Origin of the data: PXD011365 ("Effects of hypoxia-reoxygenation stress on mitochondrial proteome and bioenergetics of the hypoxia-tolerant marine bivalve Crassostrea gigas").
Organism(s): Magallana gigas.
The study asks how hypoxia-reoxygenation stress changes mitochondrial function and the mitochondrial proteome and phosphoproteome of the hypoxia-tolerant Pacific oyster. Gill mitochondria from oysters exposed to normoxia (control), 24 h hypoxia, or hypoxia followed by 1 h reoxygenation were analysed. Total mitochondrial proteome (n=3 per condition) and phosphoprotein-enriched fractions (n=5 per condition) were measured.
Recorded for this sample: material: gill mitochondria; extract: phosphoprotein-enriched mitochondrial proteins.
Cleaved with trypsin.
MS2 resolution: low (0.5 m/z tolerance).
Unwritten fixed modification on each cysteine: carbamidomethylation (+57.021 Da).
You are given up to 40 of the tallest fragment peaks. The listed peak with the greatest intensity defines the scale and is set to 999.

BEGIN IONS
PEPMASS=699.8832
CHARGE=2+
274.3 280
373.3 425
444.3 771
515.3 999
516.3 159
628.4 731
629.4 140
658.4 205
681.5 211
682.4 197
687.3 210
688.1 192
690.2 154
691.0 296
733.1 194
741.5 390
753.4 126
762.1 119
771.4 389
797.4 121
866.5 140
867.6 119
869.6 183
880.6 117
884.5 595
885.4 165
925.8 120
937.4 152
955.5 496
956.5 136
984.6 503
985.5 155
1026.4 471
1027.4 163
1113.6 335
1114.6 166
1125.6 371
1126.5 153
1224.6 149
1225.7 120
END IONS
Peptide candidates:
1. DGLEDQLLAAVVR (confidence 99%)
Modified residues: none
Formula: C60H103N17O21
Calculated monoisotopic mass: 1397.7514 Da
Matched intensity: 84%
Cleavages seen: 10 of 12
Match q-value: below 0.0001
Precursor neutral mass: 1397.752 Da
Order taken from the database: D1-L3
Marked peaks: y2+ = 274.3 | y3+ = 373.3 | y4+ = 444.3 | y5+ = 515.3 | y6+ = 628.4 | y7+ = 741.5 | y8+ = 869.6 | y9+ = 984.6 | y10+ = 1113.6 | b6+ = 658.4 | b7+ = 771.4 | b8+ = 884.5 | b9+ = 955.5 | b10+ = 1026.4 | b11+ = 1125.6 | b12+ = 1224.6 | b7-H2O+ = 753.4 | b8-H2O+ = 866.5 | b9-H2O+ = 937.4 | p-H2O++ = 691.0 | y5+ isotope = 516.3 | y6+ isotope = 629.4 | b8+ isotope = 885.4 | b9+ isotope = 956.5 | y9+ isotope = 985.5 | b10+ isotope = 1027.4 | y10+ isotope = 1114.6 | b11+ isotope = 1126.5 | b12+ isotope = 1225.7